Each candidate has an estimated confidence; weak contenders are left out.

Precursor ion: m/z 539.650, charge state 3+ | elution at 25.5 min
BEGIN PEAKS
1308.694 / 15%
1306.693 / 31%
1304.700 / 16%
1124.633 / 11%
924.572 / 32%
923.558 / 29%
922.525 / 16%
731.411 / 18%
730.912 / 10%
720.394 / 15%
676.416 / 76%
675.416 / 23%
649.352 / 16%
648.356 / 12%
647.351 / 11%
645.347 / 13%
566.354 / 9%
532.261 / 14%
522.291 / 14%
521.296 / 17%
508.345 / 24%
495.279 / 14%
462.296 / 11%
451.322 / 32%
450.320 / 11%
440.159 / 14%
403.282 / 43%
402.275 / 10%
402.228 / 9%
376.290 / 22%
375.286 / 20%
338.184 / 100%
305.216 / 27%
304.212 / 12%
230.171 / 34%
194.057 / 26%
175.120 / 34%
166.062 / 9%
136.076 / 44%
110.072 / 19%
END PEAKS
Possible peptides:
#1 [TMTpro]-DK[TMTpro]ALQDYR	probable
Molecular formula: C59[13C]14H119N15[15N]4O21
Explained intensity: 24%
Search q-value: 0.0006
From protein: 26S proteasome regulatory subunit 10B (Psmc6, P62334)
Residues whose order the peaks leave open: D1-A3, L4-D6
Ion assignments:
y1	175.120
y2	338.184
b3^2	462.296
Imm-Y	136.076
tag ion	305.216

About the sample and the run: Derived from Mus musculus. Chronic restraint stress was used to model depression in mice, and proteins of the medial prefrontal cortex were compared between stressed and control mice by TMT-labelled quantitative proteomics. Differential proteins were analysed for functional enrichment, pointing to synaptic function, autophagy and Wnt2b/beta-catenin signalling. The sample: material: medial prefrontal cortex. Proteins were subjected to digestion with trypsin. Spectra from Orbitrap Fusion Lumos.